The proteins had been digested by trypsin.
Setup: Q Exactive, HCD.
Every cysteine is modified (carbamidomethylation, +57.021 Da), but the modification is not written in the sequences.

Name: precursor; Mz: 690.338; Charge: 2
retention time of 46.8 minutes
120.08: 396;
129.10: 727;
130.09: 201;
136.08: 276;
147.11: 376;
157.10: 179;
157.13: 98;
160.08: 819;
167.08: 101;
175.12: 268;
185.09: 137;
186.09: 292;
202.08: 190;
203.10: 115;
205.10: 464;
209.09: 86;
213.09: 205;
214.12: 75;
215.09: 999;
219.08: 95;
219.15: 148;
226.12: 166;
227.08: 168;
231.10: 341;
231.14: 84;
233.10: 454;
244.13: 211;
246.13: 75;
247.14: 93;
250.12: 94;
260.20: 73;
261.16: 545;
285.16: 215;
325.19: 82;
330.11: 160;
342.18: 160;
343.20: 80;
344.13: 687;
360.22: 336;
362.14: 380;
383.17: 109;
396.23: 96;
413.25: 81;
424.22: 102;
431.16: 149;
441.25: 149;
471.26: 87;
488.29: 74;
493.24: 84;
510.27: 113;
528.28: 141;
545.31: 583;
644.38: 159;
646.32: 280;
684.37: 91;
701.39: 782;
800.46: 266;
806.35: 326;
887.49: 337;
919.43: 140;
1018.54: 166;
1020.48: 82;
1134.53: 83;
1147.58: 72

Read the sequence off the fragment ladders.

Converting the precursor at m/z 690.338 (2+) to neutral mass gives 1378.661 Da.

The y series is read from the C-terminus and starts from water plus a proton (19.018):
y1 147.11: +128.09 = K
y2 261.16: +114.05 = N
y3 360.22: +99.06 = V
y4 488.29: +128.07 = Q
y5 545.31: +57.02 = G
y6 644.38: +99.07 = V
y7 701.39: +57.01 = G
y8 800.46: +99.07 = V
y9 887.49: +87.03 = S
y10 1018.54: +131.05 = M
y11 1147.58: +129.04 = E
Subtract the last y ion from the whole peptide (MH+): 232.09 = a mass that would fit M + T

b-ion ladder, read starting at the N-terminus, from a single proton (1.007):
b2 233.10: +232.09 = a mass that would fit M + T
b3 362.14: +129.04 = E

The steps fix (232.09 Da)EMSVGVGQVNK, where a mass stands for residues that they leave open.

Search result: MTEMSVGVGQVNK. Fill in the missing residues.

232.09: MT, 232.088 by calculation
The peptide's calculated mass is 1378.658 Da.

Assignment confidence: confident, 99%
Peak labels: b2-H2O at 215.09, y7 at 701.39, y1-H2O at 129.10, b3-H2O at 344.13, y5 at 545.31, y2 at 261.16, a2 at 205.10, b2 at 233.10, b3 at 362.14, y1 at 147.11, TE internal at 231.10, y9 at 887.49, y3 at 360.22, GQ internal at 186.09, y8 at 800.46, VGQ internal at 285.16, y2-NH3 at 244.13, TE-H2O internal at 213.09, y1-NH3 at 130.09, VG internal at 157.10, y10 at 1018.54, QVN internal at 342.18, y6 at 644.38, y5-NH3 at 528.28, TE-CO internal at 203.10, MS internal at 219.08, y7-NH3 at 684.37, y4-NH3 at 471.26, y3-NH3 at 343.20, VN internal at 214.12, y4 at 488.29, y11 at 1147.58